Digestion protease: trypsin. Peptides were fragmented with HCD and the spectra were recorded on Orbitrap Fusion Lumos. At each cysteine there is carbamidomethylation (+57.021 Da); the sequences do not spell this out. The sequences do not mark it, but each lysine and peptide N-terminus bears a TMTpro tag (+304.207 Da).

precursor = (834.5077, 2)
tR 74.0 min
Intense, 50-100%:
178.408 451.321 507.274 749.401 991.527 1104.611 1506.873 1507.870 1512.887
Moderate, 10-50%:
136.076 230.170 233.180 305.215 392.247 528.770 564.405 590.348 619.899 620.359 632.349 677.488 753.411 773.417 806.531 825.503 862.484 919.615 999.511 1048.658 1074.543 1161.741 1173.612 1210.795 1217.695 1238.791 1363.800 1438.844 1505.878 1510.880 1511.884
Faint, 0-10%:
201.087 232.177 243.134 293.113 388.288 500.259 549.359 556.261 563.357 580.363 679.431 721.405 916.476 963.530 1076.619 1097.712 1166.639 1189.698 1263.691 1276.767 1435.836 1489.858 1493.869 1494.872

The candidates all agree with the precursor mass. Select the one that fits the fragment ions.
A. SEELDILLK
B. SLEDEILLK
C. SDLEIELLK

(C)
Count the b and y ions that match: 8 for A, 10 for B and 16 for C.

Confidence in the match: secure, 99%
Annotated peaks: 243.134 [internal LE], 305.215 [tag ion], 392.247 [b1], 451.321 [y1], 507.274 [b2], 564.405 [y2], 620.359 [b3], 677.488 [y3], 721.405 [a4], 749.401 [b4], 806.531 [y4], 825.503 [parent-H2O^2], 862.484 [b5], 919.615 [y5], 963.530 [a6], 991.527 [b6], 1048.658 [y6], 1076.619 [a7], 1104.611 [b7], 1161.741 [y7], 1189.698 [a8], 1217.695 [b8], 1276.767 [y8]